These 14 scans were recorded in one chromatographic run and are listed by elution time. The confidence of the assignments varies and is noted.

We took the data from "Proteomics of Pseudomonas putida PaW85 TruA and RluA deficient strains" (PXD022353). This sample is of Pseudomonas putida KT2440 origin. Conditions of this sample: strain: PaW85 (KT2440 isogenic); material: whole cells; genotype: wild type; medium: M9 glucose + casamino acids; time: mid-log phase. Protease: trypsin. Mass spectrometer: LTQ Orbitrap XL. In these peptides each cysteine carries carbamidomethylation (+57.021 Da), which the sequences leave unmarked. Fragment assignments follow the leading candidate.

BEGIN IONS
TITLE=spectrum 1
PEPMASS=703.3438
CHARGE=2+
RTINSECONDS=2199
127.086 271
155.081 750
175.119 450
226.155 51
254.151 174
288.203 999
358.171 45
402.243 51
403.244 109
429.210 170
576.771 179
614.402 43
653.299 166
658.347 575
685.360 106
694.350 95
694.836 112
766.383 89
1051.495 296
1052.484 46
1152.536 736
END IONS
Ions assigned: a2 = 127.09, b2 = 155.08, a3 = 226.16, b3 = 254.15, y3 = 358.17, y4 = 429.21, y11 2+ = 576.77, y6 = 653.30, p-NH3 2+ = 694.84, y7 = 766.38, y10 = 1051.50, y11 = 1152.54
Best hit: GPVTGNNISHAN(-nh3)NK - speculative; or GPVTGNNISHANN(-nh3)K - speculative
Positional isomers that this scan does not fully resolve.

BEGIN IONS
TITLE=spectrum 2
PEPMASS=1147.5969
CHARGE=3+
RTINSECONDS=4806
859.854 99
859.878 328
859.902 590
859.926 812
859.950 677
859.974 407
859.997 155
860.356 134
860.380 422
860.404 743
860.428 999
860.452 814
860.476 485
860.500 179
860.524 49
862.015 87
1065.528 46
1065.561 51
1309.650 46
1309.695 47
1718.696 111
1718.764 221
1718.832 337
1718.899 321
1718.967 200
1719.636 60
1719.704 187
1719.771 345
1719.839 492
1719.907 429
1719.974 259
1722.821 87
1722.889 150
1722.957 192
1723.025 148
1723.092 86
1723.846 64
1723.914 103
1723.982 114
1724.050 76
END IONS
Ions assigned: no assignments
Best hit: not identified

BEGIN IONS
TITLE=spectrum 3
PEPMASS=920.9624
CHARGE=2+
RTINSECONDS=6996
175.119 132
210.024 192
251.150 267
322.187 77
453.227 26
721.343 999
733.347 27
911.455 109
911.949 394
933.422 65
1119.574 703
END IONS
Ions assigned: y1 = 175.12, b2 = 251.15, b3 = 322.19, b4 = 453.23, y5 = 721.34, b12 2+ = 733.35, p-H2O 2+ = 911.46, p-NH3 2+ = 911.95, y7 = 933.42, b10 = 1119.57
Best hit: LHAMIANRPDWCISR via the M+1 peak - firm

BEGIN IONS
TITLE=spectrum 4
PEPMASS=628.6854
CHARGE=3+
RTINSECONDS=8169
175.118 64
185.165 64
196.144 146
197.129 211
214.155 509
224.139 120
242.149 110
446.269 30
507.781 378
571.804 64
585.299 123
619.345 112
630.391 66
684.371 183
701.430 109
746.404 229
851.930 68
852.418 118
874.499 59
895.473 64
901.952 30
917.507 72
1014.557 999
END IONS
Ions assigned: y1 = 175.12, b5 = 585.30, b6 = 684.37, y6 = 746.40, y7 = 874.50, b8 = 895.47
Best hit: ARDIEVPNLKDETLIR via the M+2 peak - good

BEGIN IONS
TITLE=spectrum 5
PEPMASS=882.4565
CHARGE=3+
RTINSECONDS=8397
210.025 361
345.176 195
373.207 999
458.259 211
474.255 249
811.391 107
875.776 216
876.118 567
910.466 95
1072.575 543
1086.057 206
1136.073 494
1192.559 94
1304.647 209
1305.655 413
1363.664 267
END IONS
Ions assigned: y3 = 373.21, y4 = 474.26, y7 = 811.39, p-H2O 3+ = 875.78, p-H2O 3+ 13C = 876.12, y8 = 910.47, b21 2+ = 1136.07, b13 = 1363.66
Best hit: RIVFMASTEGGVDIEKVAHETPEK via the M+2 peak - tentative

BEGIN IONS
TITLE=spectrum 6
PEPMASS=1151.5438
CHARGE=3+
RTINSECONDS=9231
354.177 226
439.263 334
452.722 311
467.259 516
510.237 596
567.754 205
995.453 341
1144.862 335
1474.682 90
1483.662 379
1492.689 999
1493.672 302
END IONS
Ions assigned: b5 = 354.18, a6 = 439.26, y7 2+ = 452.72, b6 = 467.26, y8 2+ = 510.24, y9 2+ = 567.75, p-NH3 3+ = 1144.86, y25-NH3 2+ = 1483.66, b28-H2O 2+ = 1492.69
Best hit: AGPAGIPTQTAFSQSTRWETLDDDRENGCIR via the M+3 peak - tentative

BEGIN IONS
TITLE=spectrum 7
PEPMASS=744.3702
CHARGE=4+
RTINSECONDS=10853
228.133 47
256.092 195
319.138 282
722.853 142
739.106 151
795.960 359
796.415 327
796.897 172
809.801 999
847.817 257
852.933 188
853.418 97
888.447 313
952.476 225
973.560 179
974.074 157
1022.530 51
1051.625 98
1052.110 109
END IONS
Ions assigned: int GIG = 228.13, b3-H2O = 256.09, y13 2+ = 722.85, y15 2+ = 852.93, y16 2+ = 888.45, y17 2+ = 952.48
Best hit: DTGIGIAADQQQAIFGAFHQVDGTSNRR via the M+1 peak - tentative

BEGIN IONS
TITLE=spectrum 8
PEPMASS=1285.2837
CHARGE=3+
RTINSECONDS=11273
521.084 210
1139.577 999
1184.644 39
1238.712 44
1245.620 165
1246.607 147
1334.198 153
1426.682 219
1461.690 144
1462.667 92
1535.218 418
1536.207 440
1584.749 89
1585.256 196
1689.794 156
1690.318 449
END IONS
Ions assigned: y21 2+ = 1139.58, y23 2+ = 1245.62, y27 2+ = 1461.69, y28 2+ = 1535.22, y29 2+ = 1584.75, y29 2+ 13C = 1585.26, y31 2+ = 1689.79
Best hit: SMAANPIVFACSNPDPEISPELAHATRNDVIMATGR via the M+1 peak - speculative; or SMAAN(deam)PIVFACSNPDPEISPELAHATRNDVIMATGR - speculative; or SMAANPIVFACSNPDPEIAPELAHATRNDVIM(ox)ATGR via the M+1 peak - speculative

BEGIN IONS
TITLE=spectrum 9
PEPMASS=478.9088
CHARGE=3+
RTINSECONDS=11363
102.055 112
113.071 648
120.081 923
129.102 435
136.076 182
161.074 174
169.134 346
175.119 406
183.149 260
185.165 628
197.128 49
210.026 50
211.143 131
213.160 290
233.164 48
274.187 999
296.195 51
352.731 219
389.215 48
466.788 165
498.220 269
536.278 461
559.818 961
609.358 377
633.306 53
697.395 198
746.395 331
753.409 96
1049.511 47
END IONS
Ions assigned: immonium F = 120.08, a2 = 161.07, y1 = 175.12, y2 = 274.19, y3 = 389.22, int PVDAD = 498.22, y4 = 536.28, y9 = 1049.51
Best hit: GMPVDADLVFDVR via the M+1 peak - good

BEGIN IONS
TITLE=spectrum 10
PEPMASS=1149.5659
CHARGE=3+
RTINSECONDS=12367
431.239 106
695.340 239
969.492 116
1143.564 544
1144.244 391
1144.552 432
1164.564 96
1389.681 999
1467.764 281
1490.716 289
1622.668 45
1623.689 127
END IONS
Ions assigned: y3 = 431.24, y12 2+ = 695.34, p-NH3 3+ = 1143.56, y10 = 1164.56, y12 = 1389.68, y13 = 1490.72
Best hit: QSGVVKWFNDEKGYGFITPQSGDDLFVHFK via the M+1 peak - tentative; or QTGTVKWFNDEKGFGFITPQSGDDLFVHFK via the M+1 peak - speculative
More than one sequence is compatible with the scan.

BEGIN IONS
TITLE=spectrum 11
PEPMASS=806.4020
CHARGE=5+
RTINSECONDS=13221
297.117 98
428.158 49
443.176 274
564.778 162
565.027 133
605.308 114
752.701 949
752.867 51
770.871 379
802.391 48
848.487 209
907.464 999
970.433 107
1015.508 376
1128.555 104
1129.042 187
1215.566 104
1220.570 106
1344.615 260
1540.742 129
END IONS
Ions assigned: int PESE = 443.18, y16 3+ = 605.31, y20 3+ = 752.70, y13 2+ = 752.87, b13-H2O 2+ = 770.87, y14 2+ = 802.39, y16 2+ = 907.46, y8 = 970.43, y18 2+ = 1015.51, y20 2+ = 1128.56, b10 = 1215.57, y10 = 1220.57, b11 = 1344.62, b13-H2O = 1540.74
Best hit: AYTLFATHYFELTVLPESEPLVANVHLNATEHNER via the M+2 peak - good

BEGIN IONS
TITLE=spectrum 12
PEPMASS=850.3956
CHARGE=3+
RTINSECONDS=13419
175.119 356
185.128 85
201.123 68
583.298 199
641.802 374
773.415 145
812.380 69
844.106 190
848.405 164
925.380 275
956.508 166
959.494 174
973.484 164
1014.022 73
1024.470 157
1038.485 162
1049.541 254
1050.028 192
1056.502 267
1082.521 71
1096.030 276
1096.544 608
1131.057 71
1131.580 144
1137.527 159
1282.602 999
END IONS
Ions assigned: y1 = 175.12, y11 2+ = 641.80, y7 = 848.41, b7 = 925.38, b8 = 1024.47, y9 = 1082.52, b9 = 1137.53, y11 = 1282.60
Best hit: RFPDYMDVLEEAYAKADEETR via the M+1 peak - good

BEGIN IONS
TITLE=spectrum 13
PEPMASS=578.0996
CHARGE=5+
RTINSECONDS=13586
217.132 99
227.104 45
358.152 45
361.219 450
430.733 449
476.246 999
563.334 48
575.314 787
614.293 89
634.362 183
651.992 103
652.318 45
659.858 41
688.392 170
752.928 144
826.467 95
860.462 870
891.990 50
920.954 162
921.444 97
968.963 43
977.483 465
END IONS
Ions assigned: b3 = 358.15, y3 = 361.22, y4 = 476.25, y5 = 575.31, b16 3+ = 614.29, b17 3+ = 651.99, y6 = 688.39, b17-NH3 2+ = 968.96, b17 2+ = 977.48
Best hit: NGWQSTHTVVEVLHHDLPFLVDSVR via the M+1 peak - good

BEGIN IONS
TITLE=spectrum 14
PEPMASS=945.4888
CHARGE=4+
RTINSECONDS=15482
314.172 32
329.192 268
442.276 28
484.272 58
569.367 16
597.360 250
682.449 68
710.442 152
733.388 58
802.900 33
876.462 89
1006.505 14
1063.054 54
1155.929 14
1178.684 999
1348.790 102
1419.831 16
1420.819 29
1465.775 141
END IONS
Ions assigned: b3 = 314.17, b5 = 484.27, y13 2+ = 733.39, y8 = 876.46, y18 2+ = 1006.51, y19 2+ = 1063.05, y13 = 1465.78
Best hit: EALAVDNFGHASLNTLLEGNFVPHELLPAFESVAR via the M+1 peak - tentative